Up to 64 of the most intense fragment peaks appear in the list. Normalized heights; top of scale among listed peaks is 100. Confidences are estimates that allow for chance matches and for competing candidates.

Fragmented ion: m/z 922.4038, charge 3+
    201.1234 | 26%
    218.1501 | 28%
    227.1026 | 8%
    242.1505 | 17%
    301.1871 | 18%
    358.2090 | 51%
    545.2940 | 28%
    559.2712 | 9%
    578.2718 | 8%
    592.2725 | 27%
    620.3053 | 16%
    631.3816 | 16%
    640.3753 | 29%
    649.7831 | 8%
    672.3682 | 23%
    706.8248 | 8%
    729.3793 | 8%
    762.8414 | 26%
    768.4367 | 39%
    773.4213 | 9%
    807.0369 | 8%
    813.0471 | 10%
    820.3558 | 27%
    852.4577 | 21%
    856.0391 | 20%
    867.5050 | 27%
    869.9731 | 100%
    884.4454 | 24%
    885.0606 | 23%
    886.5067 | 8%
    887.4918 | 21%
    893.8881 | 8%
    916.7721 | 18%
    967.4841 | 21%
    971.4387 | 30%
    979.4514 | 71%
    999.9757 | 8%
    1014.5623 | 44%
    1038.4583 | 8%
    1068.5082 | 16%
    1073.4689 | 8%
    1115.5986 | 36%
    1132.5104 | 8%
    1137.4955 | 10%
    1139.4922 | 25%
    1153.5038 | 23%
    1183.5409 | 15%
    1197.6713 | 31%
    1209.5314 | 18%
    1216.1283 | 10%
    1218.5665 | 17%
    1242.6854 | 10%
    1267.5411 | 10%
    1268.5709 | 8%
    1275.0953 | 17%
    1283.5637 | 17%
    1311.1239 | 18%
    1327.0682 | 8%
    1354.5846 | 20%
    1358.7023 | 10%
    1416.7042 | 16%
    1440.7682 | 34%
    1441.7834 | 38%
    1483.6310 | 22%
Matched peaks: 201.1234 (b2) | 301.1871 (y3) | 358.2090 (y4) | 592.2725 (b12++) | 620.3053 (b7) | 893.8881 (b17++) | 979.4514 (y9) | 1073.4689 (b20++) | 1137.4955 (y21++) | 1139.4922 (y10) | 1183.5409 (b12) | 1209.5314 (y23++) | 1267.5411 (y11) | 1354.5846 (y12) | 1483.6310 (y13)
Putative IDs:
  ISFGSGAHMGTHVESQC[+57.0215]PFDFDGPGK [0.99]
Mods: carbamidomethylation on C17; Formula: C120H173N33O39S2; Calculated monoisotopic mass: 2764.2010 Da; Precursor mass error: -4.1 ppm; Bond coverage: 13 of 25; Protein: Peptidase metallopeptidase domain-containing protein (NEMVEDRAFT_v1g88668, A7RPC7); Protein's organism: Nematostella vectensis; Residues whose order the peaks leave open: I1-S2, G4-S5, G6-A7, H8-H12, P18-D20, F21-D22, P24-K26

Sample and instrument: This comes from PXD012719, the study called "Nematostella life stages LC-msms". Sample origin: Nematostella vectensis. Proteolytic enzyme: trypsin. Mass spectrometer: Q Exactive. Fragmentation method: HCD.